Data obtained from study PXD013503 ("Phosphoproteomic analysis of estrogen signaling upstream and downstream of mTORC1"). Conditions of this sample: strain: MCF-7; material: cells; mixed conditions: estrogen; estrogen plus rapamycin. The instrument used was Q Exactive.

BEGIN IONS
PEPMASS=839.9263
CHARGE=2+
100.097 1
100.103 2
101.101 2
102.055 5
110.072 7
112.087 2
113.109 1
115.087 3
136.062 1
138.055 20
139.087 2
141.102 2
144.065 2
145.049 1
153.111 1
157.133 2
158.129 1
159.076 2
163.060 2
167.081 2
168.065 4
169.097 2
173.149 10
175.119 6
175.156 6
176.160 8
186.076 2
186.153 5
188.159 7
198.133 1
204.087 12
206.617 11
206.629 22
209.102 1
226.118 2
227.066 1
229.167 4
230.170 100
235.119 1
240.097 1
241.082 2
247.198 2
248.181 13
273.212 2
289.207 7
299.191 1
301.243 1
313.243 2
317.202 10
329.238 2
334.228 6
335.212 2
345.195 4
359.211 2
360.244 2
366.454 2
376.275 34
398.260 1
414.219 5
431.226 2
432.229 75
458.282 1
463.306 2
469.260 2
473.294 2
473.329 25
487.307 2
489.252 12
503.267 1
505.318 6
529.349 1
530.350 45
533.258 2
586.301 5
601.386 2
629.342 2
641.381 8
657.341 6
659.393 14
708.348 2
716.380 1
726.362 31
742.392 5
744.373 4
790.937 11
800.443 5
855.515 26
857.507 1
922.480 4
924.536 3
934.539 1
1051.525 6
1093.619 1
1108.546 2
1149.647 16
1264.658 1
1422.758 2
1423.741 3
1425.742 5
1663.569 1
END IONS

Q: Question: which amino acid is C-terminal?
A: Lysine [K].

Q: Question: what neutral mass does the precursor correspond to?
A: 1677.838 Da, i.e. (m/z − 1.00728) × 2.

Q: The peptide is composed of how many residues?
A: 12 amino acid residues.

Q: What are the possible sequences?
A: [TMT6plex]-SDGPAS[Phospho]PVEGPK[TMT6plex] (0.99)

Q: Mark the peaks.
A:
  376.275 y1
  473.329 y2
  530.350 y3
  659.393 y4
  855.515 y6
  317.202 b1
  432.229 b2
  489.252 b3
  586.301 b4
  657.341 b5
  641.381 y4-18
  924.536 y7-98
  1149.647 y10-98
  414.219 b2-18
  726.362 b6-98
  922.480 b8-98
  1051.525 b9-98
  1108.546 b10-98
  289.207 a1
  629.342 a5
  790.937 parent-98(2+)
  141.102 PA-28 internal
  169.097 PA internal
  226.118 GPA internal
  102.055 imm E
  230.170 whole tag

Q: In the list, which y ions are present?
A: y1, y2, y3, y4 and y6.